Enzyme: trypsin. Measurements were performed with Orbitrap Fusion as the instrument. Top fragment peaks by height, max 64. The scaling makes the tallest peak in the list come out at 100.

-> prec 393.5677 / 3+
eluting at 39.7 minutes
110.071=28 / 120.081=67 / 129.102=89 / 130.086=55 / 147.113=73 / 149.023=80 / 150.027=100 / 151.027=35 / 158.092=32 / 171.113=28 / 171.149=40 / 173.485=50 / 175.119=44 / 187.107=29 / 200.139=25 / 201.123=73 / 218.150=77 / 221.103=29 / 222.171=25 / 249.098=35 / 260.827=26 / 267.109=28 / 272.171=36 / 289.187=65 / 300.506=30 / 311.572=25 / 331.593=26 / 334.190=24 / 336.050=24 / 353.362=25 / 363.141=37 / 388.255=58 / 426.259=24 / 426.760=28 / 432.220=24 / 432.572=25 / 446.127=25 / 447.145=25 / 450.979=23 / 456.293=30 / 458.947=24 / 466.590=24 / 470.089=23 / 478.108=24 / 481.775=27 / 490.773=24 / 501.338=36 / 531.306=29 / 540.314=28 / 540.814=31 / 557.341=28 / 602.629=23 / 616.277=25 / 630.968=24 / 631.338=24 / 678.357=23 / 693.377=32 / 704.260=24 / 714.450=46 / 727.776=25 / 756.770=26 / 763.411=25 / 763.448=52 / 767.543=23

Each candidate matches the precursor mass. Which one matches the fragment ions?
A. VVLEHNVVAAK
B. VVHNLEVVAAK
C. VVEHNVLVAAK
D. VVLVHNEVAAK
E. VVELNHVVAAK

C.

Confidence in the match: confident
Assignments:
110.071 → H immonium
129.102 → y1-H2O+
130.086 → y1-NH3+
147.113 → y1+
171.149 → a2+
200.139 → y2-H2O+
201.123 → y2-NH3+
218.150 → y2+
289.187 → y3+
388.255 → y4+
426.259 → y8++
481.775 → y9-H2O++
501.338 → y5+
531.306 → y10-H2O++
540.314 → y10++
540.814 → y10++ M+1
678.357 → b6+
714.450 → y7+